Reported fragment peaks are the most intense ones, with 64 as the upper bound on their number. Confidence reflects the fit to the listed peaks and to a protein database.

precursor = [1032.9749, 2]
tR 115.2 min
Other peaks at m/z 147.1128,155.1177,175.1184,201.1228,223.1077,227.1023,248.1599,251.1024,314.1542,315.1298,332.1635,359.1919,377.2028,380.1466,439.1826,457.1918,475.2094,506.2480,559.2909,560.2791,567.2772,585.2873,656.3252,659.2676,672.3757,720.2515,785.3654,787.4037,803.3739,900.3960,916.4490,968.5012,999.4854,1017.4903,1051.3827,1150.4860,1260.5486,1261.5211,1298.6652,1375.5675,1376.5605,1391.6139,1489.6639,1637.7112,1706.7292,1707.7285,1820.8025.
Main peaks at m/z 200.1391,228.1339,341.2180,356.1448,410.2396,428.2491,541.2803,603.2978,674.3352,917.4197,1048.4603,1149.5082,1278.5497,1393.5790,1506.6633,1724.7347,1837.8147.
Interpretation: (ac)-AVISM(ox)LNETMNEAPEETK, 85%
Formula: C85H141N21O34S2
Calculated monoisotopic mass: 2063.9391 Da
Precursor mass error: -1.9 ppm
Backbone bonds with an ion: 12 of 17
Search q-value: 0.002
Source protein: Excitatory amino acid transporter 2 (Slc1a2, P43006)
Precursor neutral mass: 2063.935 Da
Identified fragments: 147.1128 y1, 248.1599 y2, 315.1298 internal NEA, 356.1448 internal PEE, 359.1919 y3-H2O, 377.2028 y3, 457.1918 internal PEET, 506.2480 y4, 560.2791 b5, 585.2873 y5-H2O, 603.2978 y5, 656.3252 y6-H2O, 674.3352 y6, 785.3654 y7-H2O, 787.4037 b7, 803.3739 y7, 900.3960 y8-NH3, 916.4490 b8, 917.4197 y8, 999.4854 b9-H2O, 1017.4903 b9, 1048.4603 y9, 1149.5082 y10, 1260.5486 y11-H2O, 1261.5211 y11-NH3, 1278.5497 y11, 1375.5675 y12-NH3, 1376.5605 y12-NH3 isotope, 1391.6139 b12

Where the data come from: In terms of species, the sample is from Mus musculus. Experimental condition: genotype: wild type. Digested with trypsin. Fragment spectra were generated by HCD and measured on Q Exactive Plus.